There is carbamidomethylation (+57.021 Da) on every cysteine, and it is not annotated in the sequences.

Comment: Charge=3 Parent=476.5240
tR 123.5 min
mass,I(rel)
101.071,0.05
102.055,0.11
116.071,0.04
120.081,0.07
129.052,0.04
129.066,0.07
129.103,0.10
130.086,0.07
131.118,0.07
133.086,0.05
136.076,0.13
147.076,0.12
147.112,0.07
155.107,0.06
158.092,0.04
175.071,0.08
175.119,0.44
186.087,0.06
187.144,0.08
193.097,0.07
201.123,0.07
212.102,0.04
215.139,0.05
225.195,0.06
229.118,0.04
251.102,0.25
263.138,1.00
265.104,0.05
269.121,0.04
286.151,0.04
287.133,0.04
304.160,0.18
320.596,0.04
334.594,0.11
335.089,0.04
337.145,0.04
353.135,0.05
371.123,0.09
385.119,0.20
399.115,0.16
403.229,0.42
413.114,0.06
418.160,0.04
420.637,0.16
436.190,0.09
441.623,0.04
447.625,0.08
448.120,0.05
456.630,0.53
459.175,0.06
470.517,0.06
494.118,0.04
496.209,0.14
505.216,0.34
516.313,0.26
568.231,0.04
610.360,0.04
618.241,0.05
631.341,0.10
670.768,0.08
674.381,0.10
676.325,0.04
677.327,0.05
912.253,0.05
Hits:
#1 SSEDPNEDIVER with a calcium ion in place of two protons (+37.947 Da) (unlocalised) 90%
Protein match: Immunoglobulin J chain (JCHAIN, P01591)
Protein positions: 47-58
Measured neutral mass: 1426.550 Da
Peak identities:
| m/z | ion |
|---|---|
| 175.12 | y1 |
| 304.16 | y2 |
| 403.23 | y3 |
| 516.31 | y4 |
| 631.34 | y5 |
| 670.77 | y11++ |
| 175.07 | b2 |
| 912.25 | b8 |
| 158.09 | y1-NH3 |
| 286.15 | y2-H2O |
| 287.13 | y2-NH3 |
| 618.24 | y10-H2O++ |
| 147.08 | a2 |
| 470.52 | p-H2O+++ |
| 494.12 | int ED[Cation:Ca]PN |
| 102.06 | imm E |

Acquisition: Species in the dataset: Mycobacterium tuberculosis and Homo sapiens. Sample details: material: blood plasma; extract: FASP tryptic digest. The digesting enzyme was trypsin. Setup: Q Exactive, HCD.